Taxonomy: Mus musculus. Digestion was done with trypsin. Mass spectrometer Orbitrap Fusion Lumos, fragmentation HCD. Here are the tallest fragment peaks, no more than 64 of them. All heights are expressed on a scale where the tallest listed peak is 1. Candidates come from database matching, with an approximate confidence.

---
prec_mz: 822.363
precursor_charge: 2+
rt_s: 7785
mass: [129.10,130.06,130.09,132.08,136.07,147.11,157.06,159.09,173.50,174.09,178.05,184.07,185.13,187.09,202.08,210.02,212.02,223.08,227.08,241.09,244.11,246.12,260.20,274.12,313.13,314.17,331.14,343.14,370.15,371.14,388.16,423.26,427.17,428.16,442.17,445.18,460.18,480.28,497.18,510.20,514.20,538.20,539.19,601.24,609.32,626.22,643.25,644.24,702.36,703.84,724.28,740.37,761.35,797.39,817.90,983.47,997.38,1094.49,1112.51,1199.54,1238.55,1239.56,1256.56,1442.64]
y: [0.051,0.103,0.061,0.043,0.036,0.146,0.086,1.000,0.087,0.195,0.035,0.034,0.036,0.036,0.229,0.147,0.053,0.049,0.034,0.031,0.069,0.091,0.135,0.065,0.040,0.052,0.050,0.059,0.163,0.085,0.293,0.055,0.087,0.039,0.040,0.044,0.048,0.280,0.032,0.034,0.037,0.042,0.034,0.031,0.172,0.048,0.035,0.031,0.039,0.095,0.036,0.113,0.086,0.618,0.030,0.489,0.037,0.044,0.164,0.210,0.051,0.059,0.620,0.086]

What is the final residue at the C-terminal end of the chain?
K = lysine.

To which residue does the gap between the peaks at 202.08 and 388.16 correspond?
A difference of 186.08 is observed; it matches tryptophan (W), residue mass 186.08.

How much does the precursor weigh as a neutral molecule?
It comes to 1642.711 Da, via (m/z − 1.00728) × 2.

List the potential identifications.
NSWGSEWGMEGYIK, probability 99%

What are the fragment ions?
129.10 (y1-H2O) | 130.09 (y1-NH3) | 136.07 (Y immonium) | 147.11 (y1) | 159.09 (W immonium) | 174.09 (a2) | 184.07 (b2-H2O) | 202.08 (b2) | 244.11 (int. WG) | 246.12 (int. SW-CO) | 260.20 (y2) | 274.12 (int. SW) | 313.13 (int. SWG-H2O) | 331.14 (int. SWG) | 370.15 (b3-H2O) | 371.14 (b3-NH3) | 388.16 (b3) | 423.26 (y3) | 427.17 (b4-H2O) | 445.18 (b4) | 460.18 (int. WGSE) | 480.28 (y4) | 514.20 (b5-H2O) | 609.32 (y5) | 643.25 (b6-H2O) | 644.24 (b6-NH3) | 740.37 (y6) | 797.39 (y7) | 983.47 (y8) | 1094.49 (y9-H2O) | 1112.51 (y9) | 1199.54 (y10) | 1238.55 (y11-H2O) | 1239.56 (y11-H2O iso1) | 1256.56 (y11) | 1442.64 (y12)

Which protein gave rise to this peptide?
Procathepsin L (Ctsl, P06797), residues 300 to 313.